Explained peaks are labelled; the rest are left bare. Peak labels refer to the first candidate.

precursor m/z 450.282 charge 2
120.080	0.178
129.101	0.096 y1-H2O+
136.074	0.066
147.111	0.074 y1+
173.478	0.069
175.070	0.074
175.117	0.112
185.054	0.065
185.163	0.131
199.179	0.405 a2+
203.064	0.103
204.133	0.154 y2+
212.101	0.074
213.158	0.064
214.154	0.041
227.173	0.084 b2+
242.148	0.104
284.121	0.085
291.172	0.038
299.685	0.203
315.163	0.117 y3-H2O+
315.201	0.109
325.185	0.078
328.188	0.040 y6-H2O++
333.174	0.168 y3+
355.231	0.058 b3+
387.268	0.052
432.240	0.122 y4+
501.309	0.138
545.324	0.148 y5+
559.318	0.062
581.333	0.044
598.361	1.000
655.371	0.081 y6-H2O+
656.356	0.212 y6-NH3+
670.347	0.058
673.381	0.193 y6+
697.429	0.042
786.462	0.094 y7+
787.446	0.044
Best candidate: IIQLVEGK [very strong]
Monoisotopic mass: 898.5488 Da
Explained intensity: 40%
Neutral mass: 898.549 Da
Order not fixed by the main ion series: none
Likely interfering peptide: DSVPNLVR (2+, m/z 450.25): y1+ 175.117, b2+ 203.064, y3+ 387.268, y4+ 501.309, y5+ 598.361, y6+ 697.429

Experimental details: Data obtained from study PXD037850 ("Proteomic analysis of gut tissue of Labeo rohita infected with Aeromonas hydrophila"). In terms of species, the sample is from Labeo rohita. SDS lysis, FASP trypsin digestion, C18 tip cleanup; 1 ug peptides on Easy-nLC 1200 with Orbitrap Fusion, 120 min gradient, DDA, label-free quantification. Sample details: material: intestine tissue; treatment: vehicle (PBS injection); time: 48 hours post infection. Proteins were subjected to digestion with trypsin. Run on Orbitrap Fusion, fragmented with HCD.